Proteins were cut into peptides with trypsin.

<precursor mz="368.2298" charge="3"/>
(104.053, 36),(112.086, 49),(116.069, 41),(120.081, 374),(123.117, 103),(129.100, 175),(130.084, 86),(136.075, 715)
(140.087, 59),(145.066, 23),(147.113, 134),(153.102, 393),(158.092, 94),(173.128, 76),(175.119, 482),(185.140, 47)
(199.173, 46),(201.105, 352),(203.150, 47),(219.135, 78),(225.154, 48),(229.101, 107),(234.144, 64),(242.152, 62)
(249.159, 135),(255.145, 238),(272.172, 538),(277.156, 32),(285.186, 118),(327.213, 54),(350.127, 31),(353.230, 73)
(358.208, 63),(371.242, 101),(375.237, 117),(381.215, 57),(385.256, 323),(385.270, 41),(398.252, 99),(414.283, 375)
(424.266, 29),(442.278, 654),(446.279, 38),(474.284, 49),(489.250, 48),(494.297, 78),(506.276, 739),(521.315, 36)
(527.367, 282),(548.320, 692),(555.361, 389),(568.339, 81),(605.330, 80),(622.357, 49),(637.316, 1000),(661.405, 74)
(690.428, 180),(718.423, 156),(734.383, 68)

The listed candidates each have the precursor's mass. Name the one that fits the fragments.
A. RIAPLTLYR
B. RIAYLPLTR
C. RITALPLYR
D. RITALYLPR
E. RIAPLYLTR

Candidate D.

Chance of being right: 0.99
Interpreted peaks:
- Y immonium, 136.075
- y(4), 548.320
- b(4), 442.278
- y(2), 272.172
- y(1), 175.119
- b(5), 555.361
- a(4), 414.283
- y(3), 385.256
- a(5), 527.367
- y(2)-NH3, 255.145
- a(6), 690.428
- b(6), 718.423
- int. LY-CO, 249.159
- b(3), 371.242
- y(1)-NH3, 158.092
- y(5), 661.405
- b(3)-H2O, 353.230
- y(6)-NH3++, 358.208
- R-NH3 immonium, 112.086
- int. LY, 277.156
- b(4)-H2O, 424.266